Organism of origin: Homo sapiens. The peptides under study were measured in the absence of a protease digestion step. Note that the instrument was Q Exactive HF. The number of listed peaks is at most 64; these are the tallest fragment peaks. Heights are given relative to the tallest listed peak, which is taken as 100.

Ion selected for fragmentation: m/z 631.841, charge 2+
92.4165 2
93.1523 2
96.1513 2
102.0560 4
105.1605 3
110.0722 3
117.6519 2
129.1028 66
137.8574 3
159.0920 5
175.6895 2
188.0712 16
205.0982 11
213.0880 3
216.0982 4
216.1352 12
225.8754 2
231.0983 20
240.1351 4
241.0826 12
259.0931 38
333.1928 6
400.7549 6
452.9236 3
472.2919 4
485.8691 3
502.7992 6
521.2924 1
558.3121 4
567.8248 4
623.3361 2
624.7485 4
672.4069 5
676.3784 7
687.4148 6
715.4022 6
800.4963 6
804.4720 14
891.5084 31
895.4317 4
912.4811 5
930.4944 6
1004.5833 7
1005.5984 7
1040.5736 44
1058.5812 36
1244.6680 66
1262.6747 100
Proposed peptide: EELSKKSQKW (0.99)
Elemental formula: C56H91N15O18; Calculated monoisotopic mass: 1261.6667 Da; Backbone bonds with an ion: 7 of 9; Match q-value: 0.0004; Neutral mass: 1261.667 Da
Ions assigned:
ion	m/z
a1	102.0560
imm(W)	159.0920
y1	205.0982
internal-SQ	216.0982
internal-SK	216.1352
a2	231.0983
b2-H2O	241.0826
b2	259.0931
y2	333.1928
internal-KKSQ	472.2919
y8(2+)	502.7992
b9-NH3(2+)	521.2924
y9-H2O(2+)	558.3121
precursor-NH3(2+)	623.3361
y5	676.3784
b6	715.4022
y6	804.4720
y7	891.5084
b8-H2O	912.4811
b8	930.4944
y8	1004.5833
b9-H2O	1040.5736
b9	1058.5812
precursor	1262.6747